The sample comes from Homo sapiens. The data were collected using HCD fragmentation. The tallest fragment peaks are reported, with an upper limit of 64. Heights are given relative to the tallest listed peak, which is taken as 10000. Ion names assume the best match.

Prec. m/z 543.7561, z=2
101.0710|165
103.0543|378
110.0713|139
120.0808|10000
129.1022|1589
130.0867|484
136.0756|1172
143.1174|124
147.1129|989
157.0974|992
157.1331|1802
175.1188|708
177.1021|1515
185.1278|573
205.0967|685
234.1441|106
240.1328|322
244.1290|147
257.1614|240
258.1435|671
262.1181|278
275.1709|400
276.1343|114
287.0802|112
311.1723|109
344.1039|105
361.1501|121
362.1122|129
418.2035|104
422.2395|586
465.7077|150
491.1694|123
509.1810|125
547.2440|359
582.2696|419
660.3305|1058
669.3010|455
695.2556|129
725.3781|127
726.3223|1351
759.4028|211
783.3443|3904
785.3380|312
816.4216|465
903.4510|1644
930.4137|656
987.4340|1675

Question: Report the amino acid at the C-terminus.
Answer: Lysine, K.

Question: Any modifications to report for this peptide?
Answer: Yes: carbamidomethylation on C7.

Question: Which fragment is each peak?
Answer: 101.0710 immonium Q, 120.0808 immonium F, 129.1022 a2, 130.0867 y1-NH3, 147.1129 y1, 157.0974 b2, 177.1021 GF-CO internal, 205.0967 GF internal, 257.1614 y2-H2O, 258.1435 y2-NH3, 262.1181 GFG internal, 275.1709 y2, 276.1343 FQ internal, 362.1122 GGSC(+57.02) internal, 418.2035 b5, 422.2395 y3, 465.7077 y8++, 582.2696 y4, 669.3010 y5, 726.3223 y6, 783.3443 y7, 930.4137 y8, 987.4340 y9

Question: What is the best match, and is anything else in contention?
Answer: VGFGGSC(+57.02)FQK
Confidence: 99%

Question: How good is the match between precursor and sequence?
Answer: Expected m/z 543.7555; deviation +1.1 ppm.

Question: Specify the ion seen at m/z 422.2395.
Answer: The peak at m/z 422.2395 belongs to y3, i.e. the last 3 residues (FQK), charge 1+.